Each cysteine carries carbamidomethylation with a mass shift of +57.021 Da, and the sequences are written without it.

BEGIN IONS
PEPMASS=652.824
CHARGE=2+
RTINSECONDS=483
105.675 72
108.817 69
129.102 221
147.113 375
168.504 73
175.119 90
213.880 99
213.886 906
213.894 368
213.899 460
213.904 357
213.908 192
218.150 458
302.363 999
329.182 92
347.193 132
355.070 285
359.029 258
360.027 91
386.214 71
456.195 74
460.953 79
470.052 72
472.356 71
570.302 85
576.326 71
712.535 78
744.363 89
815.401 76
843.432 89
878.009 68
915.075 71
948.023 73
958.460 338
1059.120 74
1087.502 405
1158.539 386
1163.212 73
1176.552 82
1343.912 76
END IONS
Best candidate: RGATPSSSVDEAK
Certainty: confident
Molecular formula: C52H89N17O22
Theoretical neutral mass: 1303.6368 Da
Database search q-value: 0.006
Precursor neutral mass: 1303.633 Da
Peak annotations: 147.113 -> y1 +K, 218.150 -> y2 +A, 347.193 -> y3 +E, 386.214 -> b4, 570.302 -> b6 +PS, 744.363 -> b8 +SS, 843.432 -> b9 +V, 958.460 -> b10 +D, 1087.502 -> b11 +E, 1158.539 -> b12 +A, 129.102 -> y1-H2O, 329.182 -> y3-H2O

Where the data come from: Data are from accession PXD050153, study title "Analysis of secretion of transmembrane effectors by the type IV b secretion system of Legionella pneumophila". Sample: Legionella pneumophila. Sucrose gradient membrane fractionation into 12 fractions, optional 8 M urea extraction, SDS-PAGE, in-gel trypsin/chymotrypsin digestion; Easy-nLC 1200 reversed phase 57 or 87 min gradient, Q Exactive HF data-dependent HCD. Enzymatic digestion was performed using trypsin. Fragmentation = HCD.